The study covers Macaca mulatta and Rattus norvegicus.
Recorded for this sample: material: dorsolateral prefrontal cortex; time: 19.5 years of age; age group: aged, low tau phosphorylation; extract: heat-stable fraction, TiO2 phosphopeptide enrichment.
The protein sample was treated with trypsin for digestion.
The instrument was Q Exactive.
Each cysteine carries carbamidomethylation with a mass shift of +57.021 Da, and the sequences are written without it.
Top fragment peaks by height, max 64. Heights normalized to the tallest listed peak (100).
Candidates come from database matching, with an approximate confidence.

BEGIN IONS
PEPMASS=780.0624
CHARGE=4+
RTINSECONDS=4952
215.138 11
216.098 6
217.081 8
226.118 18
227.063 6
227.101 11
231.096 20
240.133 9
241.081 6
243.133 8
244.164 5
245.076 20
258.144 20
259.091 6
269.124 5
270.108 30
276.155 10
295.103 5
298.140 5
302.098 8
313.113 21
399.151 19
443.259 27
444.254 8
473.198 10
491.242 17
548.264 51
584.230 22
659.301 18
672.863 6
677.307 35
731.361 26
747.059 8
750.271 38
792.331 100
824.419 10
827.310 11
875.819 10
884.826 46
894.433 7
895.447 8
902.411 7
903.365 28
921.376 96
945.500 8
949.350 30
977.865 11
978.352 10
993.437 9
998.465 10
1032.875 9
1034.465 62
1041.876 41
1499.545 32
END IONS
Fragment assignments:
276.155 y2
491.242 y4
548.264 y5
677.307 y6
792.331 y7
921.376 y8
1034.465 y9
978.352 b17++
258.144 y2-H2O
659.301 y6-H2O
903.365 y8-H2O
215.138 int. LE-CO
216.098 int. SQ
217.081 int. ED-CO
227.063 int. ED-H2O
227.101 int. EP
243.133 int. LE
245.076 int. ED
270.108 int. PGD
302.098 int. DEG
399.151 int. EPGD
584.230 int. PGDEGQ
Assignment: T[Phospho]ECEGKREDEGEPGDEGQLEDEGSQEK
Assignment confidence: 90%
Calculated mass: 3116.2038 Da
Precursor mass error: +5.4 ppm
Backbone bonds with an ion: 8 of 26
Precursor neutral mass: 3116.220 Da
Order not shown by the fragments: T1-G17, S24-Q25, E26-K27